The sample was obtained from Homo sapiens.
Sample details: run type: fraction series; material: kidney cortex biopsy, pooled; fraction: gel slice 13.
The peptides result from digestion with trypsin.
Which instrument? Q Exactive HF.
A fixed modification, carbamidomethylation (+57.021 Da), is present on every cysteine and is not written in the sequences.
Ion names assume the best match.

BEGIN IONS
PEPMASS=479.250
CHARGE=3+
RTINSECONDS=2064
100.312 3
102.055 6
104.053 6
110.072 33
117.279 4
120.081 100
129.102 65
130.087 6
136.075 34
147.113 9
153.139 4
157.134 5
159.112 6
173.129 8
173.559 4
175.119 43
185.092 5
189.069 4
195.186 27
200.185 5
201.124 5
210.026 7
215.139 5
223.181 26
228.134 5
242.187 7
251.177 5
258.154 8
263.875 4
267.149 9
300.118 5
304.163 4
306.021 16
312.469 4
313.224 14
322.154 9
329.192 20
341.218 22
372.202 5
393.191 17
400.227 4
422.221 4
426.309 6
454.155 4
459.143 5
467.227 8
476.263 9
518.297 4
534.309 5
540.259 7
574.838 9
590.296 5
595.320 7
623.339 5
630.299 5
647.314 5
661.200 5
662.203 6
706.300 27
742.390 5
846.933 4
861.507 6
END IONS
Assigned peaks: 104.053 = imm. M, 120.081 = imm. F, 175.119 = y1, 242.187 = b2, 258.154 = y2-CH4SO, 300.118 = internal-PSD, 313.224 = b3, 322.154 = y2, 329.192 = y3-CH4SO, 393.191 = y3, 426.309 = b4, 476.263 = y4-CH4SO, 540.259 = y4
Match: LKAIPSDGNFAM(ox)R
Match confidence: high
Formula: C62H102N18O19S | Monoisotopic mass: 1434.7289 Da | Explained intensity: 35% | Backbone bonds with an ion: 7 of 12 | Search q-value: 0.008 | Protein: Aromatic-L-amino-acid decarboxylase (DDC, P20711) | Position in protein: 206-218 | Protein's organism: Homo sapiens | Measured neutral mass: 1434.728 Da | Order not fixed by the main ion series: L1-K2, P5-N9